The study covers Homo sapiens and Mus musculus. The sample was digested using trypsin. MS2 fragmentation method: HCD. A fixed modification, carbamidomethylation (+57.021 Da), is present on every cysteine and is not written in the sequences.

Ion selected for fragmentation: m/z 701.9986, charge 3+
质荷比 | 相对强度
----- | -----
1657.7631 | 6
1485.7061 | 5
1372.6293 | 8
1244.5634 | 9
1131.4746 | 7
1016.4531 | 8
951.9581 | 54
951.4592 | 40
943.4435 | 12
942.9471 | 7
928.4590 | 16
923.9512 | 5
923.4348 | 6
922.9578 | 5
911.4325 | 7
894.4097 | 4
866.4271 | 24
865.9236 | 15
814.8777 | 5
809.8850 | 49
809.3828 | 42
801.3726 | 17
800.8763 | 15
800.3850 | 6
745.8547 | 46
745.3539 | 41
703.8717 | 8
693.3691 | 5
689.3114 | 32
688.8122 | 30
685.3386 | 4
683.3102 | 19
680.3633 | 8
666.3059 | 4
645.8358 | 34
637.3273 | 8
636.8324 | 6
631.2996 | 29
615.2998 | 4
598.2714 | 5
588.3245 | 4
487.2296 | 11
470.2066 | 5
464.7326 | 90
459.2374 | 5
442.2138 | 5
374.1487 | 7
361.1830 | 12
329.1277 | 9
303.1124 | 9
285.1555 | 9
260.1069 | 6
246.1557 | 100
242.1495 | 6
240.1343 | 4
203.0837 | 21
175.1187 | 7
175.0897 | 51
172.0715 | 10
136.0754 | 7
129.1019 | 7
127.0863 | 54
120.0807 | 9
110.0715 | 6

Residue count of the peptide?
Residue count: 19.

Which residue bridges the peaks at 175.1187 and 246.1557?
The match is alanine (A): gap 71.0370, residue mass 71.0371.

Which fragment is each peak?
120.08 → F immonium
172.07 → int. GN
175.09 → a2
175.12 → y1
203.08 → b2
242.15 → int. LQ
246.16 → y2
260.11 → b3
285.16 → int. GNL
303.11 → int. MGN
361.18 → y3
374.15 → b4
459.24 → a5
464.73 → y8++
470.21 → b5-NH3
487.23 → b5
631.30 → y11++
683.31 → int. PQRADD
685.34 → y6-H2O
688.81 → y12++
689.31 → y12++ 13C
745.35 → y13++
745.85 → y13++ 13C
800.39 → y14-H2O++
800.88 → y14-NH3++
801.37 → y14-NH3++ 13C
809.38 → y14++
809.89 → y14++ 13C
865.92 → y15++
866.43 → y15++ 13C
911.43 → y8-NH3
928.46 → y8
942.95 → y17-NH3++
943.44 → y17-NH3++ 13C
951.46 → y17++
951.96 → y17++ 13C
1244.56 → y11-NH3

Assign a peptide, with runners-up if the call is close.
AMGNLQIDFADPQRADDAR (near certain, 99%)

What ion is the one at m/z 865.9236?
m/z: 865.9236 | Ion: y15++ | Description: the last 15 residues (LQIDFADPQRADDAR), charge 2+

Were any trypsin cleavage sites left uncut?
No cut occurred after R14, so the count is 1.